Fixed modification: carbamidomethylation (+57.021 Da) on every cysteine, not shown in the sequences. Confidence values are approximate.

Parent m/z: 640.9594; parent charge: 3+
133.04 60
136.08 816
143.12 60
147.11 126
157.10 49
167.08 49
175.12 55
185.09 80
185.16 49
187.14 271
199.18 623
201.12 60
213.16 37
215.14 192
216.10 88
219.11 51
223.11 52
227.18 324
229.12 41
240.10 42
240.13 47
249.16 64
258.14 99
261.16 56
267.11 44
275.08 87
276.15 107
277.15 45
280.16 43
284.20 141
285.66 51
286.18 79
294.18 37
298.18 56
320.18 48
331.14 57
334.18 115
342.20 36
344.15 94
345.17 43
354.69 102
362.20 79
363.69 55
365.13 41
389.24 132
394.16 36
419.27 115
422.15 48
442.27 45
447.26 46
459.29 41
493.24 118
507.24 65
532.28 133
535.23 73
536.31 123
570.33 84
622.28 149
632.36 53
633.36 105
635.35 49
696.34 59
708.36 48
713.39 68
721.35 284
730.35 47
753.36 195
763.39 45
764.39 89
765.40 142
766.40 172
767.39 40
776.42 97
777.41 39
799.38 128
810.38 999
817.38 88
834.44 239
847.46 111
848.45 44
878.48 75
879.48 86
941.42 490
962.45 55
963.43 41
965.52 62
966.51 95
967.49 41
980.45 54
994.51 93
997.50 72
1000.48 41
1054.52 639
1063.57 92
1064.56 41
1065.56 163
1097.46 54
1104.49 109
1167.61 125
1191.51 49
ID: LLSQQCSYMGGCFLEK (prob. 99%)
Modifications: only the fixed ones | Molecular formula: C82H129N21O26S3 | Monoisotopic mass: 1919.8580 Da | Precursor error: -0.8 ppm | Matched intensity: 45% | Backbone bonds with an ion: 13 of 15 | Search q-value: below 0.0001 | From protein: Sarcalumenin (Srl, Q7TQ48) | Position in protein: 414-429 | Organism: Mus musculus | Order not fixed by the main ion series: S3-Q4
Fragment matches: imm. C(cam) 133.04; imm. Y 136.08; y(1) 147.11; a(2) 199.18; int. LS 201.12; int. SQ 216.10; b(2) 227.18; y(2)-H2O 258.14; int. FL 261.16; int. GGC 275.08; y(2) 276.15; int. SQQ 344.15; int. GCF 365.13; y(3) 389.24; int. GGCF 422.15; b(4) 442.27; y(4) 536.31; b(5) 570.33; y(5) 696.34; y(6) 753.36; b(7)-H2O 799.38; y(7) 810.38; b(7) 817.38; y(8) 941.42; b(8) 980.45; y(9) 1104.49; y(10) 1191.51
Probably mixed in: ILGYIVEMQSK, 2+, precursor 640.85. Ions: b(3) 284.20; y(3) 362.20; b(4) 447.26; y(4) 493.24; y(5) 622.28; y(6) 721.35; y(7) 834.44; y(8) 997.50; y(9) 1054.52; y(10) 1167.61

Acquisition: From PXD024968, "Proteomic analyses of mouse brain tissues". The sample was obtained from Mus musculus. Peptides were produced with trypsin as the protease. MS2 spectra: HCD, acquired on Q Exactive HF.